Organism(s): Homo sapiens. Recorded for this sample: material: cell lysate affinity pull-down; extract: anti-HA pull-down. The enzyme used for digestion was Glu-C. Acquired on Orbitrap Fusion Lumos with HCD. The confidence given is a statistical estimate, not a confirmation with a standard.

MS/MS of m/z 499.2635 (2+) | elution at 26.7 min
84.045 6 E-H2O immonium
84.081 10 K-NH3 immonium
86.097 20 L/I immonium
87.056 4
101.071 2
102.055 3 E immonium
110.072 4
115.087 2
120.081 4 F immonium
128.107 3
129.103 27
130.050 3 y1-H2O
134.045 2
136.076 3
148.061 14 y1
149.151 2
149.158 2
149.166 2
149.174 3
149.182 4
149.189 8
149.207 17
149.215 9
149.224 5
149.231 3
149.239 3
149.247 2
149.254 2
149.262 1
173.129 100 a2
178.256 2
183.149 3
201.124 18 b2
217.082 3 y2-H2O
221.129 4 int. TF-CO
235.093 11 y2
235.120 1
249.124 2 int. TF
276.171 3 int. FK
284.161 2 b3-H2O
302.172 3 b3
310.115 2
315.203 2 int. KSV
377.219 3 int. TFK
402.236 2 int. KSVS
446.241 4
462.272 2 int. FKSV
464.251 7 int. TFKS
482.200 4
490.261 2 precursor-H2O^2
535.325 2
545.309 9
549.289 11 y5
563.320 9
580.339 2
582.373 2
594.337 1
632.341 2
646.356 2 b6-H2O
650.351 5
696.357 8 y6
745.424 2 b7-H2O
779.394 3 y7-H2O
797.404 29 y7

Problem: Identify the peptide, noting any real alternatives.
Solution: SITFKSVSE (almost certain, 99%)

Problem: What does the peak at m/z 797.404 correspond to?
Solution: m/z 797.404 is identified as y7, representing the last 7 residues (TFKSVSE), charge 1+.

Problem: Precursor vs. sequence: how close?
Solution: Calc. m/z 499.2637, error -0.3 ppm.

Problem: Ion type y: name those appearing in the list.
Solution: y1, y2, y5, y6 and y7.

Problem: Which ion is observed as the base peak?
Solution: At m/z 173.129: a2, corresponding to the first 2 residues (SI), charge 1+, minus CO.